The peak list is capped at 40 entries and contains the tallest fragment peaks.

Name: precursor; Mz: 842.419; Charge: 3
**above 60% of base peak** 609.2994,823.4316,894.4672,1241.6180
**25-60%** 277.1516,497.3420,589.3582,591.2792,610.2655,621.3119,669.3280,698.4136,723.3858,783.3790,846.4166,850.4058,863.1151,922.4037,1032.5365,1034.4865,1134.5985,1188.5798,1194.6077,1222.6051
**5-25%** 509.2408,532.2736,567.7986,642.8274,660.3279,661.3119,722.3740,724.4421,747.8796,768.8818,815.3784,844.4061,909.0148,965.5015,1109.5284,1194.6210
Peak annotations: 609.2994 y5; 722.3740 y6; 823.4316 y7; 894.4672 y8; 965.5015 y9; 660.3279 y13^2; 277.1516 b2; 850.4058 b7; 1109.5284 b10; 591.2792 y5-H2O; 1034.4865 b9-H2O; 1188.5798 b11-H2O
Assignment: LYEAMLETTGPADPAAATIVDGYR
Confidence: 90%
PTMs: none
Elemental formula: C111H173N27O38S
Calculated monoisotopic mass: 2524.2156 Da
Explained intensity: 39%
Bond coverage: 9 of 23
Source protein: Methyltransferase (CCNA_02339, A0A0H3C9K3)
Residues: 109-132
Species: Caulobacter vibrioides
Residues whose order the peaks leave open: L1-Y2, E3-E7, T8-G10, A12-A15, V20-R24

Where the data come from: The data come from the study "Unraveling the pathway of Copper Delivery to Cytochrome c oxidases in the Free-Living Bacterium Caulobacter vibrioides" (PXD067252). Sampled organism(s): Caulobacter vibrioides NA1000. Sample details: strain: NA1000; material: whole cells. Digestion: trypsin. Analysis was carried out on timsTOF Pro.